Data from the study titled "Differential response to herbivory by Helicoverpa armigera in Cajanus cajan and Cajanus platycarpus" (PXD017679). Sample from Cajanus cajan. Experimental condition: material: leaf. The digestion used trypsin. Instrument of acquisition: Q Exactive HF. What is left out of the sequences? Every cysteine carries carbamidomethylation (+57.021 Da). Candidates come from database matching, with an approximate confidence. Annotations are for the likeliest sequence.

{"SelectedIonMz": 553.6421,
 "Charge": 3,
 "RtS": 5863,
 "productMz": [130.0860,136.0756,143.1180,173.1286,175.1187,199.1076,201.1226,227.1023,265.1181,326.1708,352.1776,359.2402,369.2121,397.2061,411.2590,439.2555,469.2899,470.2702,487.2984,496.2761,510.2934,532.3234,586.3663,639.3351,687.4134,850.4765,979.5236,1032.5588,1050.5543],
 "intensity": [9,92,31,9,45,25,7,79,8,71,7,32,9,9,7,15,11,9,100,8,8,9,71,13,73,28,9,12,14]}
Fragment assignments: 175.1187 y1 | 359.2402 y3 | 487.2984 y4 | 586.3663 y5 | 687.4134 y6 | 850.4765 y7 | 979.5236 y8 | 1050.5543 y9 | 397.2061 b4 | 496.2761 b5 | 469.2899 y4-H2O | 470.2702 y4-NH3 | 143.1180 a2 | 369.2121 a4 | 173.1286 int. TV-CO | 199.1076 int. PE-CO | 201.1226 int. TV | 227.1023 int. PE | 265.1181 int. YT | 326.1708 int. PEV | 439.2555 int. PEVI | 510.2934 int. PEVIA | 639.3351 int. PEVIAE | 136.0756 imm(Y)
Putative IDs:
- VAPEVIAEYTVQALR - 0.99
Modifications: none; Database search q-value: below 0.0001; Neutral mass: 1657.904 Da